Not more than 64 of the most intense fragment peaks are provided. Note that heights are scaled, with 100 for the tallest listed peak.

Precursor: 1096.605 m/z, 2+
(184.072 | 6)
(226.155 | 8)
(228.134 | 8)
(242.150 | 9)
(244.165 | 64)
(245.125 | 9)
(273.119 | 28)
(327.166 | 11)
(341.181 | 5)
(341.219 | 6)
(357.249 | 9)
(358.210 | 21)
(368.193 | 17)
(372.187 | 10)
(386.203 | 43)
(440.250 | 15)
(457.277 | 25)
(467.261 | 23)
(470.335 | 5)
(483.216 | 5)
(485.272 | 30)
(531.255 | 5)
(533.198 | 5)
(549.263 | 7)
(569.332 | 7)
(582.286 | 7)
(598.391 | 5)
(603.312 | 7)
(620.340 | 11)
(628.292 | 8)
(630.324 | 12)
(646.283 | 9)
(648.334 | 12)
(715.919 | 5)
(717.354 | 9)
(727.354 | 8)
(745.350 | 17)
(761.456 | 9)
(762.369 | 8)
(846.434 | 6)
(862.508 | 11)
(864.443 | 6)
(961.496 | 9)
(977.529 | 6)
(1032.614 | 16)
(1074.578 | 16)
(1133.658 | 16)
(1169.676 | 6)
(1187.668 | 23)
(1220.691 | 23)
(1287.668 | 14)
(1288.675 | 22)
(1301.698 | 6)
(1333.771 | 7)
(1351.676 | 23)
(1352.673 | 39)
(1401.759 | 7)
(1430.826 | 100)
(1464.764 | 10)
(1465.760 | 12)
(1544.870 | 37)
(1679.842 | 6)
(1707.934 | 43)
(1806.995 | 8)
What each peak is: y2 244.17 | y3 357.25 | y4 470.34 | y5 598.39 | y6 761.46 | y7 862.51 | y9 1032.61 | y10 1133.66 | y11 1220.69 | y12 1333.77 | y13 1430.83 | y13²⁺ 715.92 | y14 1544.87 | y15 1707.93 | y16 1807.00 | b4 273.12 | b5 386.20 | b6 485.27 | b7 648.33 | y2-H2O 226.16 | b3-H2O 184.07 | b5-H2O 368.19 | b6-H2O 467.26 | b7-H2O 630.32 | b8-NH3 745.35 | a4 245.13 | a5 358.21 | a6 457.28 | a7 620.34 | QL internal 242.15 | GALV internal 341.22 | PLSTGI internal 569.33
Best match: GSGALVYNPLSTGITYQLIPK
Probability: 99%
Formula: C101H162N24O30 | Calculated monoisotopic mass: 2191.1889 Da | Share of listed intensity explained: 65% | Backbone bonds with an ion: 15 of 20 | Protein's organism: Paracoccus denitrificans | Measured neutral mass: 2191.195 Da

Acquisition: The sample under study is from Paracoccus denitrificans SD1. Digestion of the proteins employed trypsin. For these measurements the instrument was Orbitrap Exploris 480 and fragmentation was done by HCD.